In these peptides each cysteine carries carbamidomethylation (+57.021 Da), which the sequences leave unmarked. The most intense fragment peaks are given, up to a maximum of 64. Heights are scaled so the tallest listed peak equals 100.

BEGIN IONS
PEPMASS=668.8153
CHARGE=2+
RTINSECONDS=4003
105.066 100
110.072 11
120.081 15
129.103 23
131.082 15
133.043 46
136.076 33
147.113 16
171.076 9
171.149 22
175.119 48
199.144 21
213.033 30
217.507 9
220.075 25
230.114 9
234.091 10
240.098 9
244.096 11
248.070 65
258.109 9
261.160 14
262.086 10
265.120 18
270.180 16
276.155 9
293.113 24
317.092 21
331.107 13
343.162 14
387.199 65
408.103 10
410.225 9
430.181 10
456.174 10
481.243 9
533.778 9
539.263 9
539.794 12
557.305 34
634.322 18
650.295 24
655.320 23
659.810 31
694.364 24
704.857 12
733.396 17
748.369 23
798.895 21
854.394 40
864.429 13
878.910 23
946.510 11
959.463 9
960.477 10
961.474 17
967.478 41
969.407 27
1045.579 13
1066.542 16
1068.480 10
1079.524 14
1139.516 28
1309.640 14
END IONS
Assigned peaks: y1-H2O at 129.10, y1 at 147.11, a2 at 230.11, b2-H2O at 240.10, b2 at 258.11, y2 at 276.16, b4-NH3 at 456.17, y5 at 634.32, precursor-H2O^2+ at 659.81, y6 at 733.40, y7 at 864.43, y9 at 1079.52
Sequence: QETNMVNLMEK, probability 90%
Modified residues: none
Elemental formula: C54H93N15O20S2
Precursor error: -0.2 ppm
Matched intensity: 13%
Backbone bonds with an ion: 6 of 10
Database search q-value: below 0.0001
Protein's organism: Mus musculus
Order not fixed by the main ion series: Q1-E2, T3-N4, N7-M9
Likely co-fragmented peptide: SCCTSVNEVICHGIPDR [z=3] - y1 at 175.12, b2 at 248.07, y3 at 387.20, b3 at 408.10, y5 at 557.31, y6 at 694.36, y7 at 854.39, y8 at 967.48, y9 at 1066.54, y11 at 1309.64

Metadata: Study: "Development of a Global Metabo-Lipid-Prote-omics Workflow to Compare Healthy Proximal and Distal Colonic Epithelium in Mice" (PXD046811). Sample from Mus musculus. Recorded for this sample: genotype: wild type; health: healthy. Enzymatic digestion was performed using trypsin. Spectra were acquired by HCD fragmentation; the instrument was Q Exactive HF-X.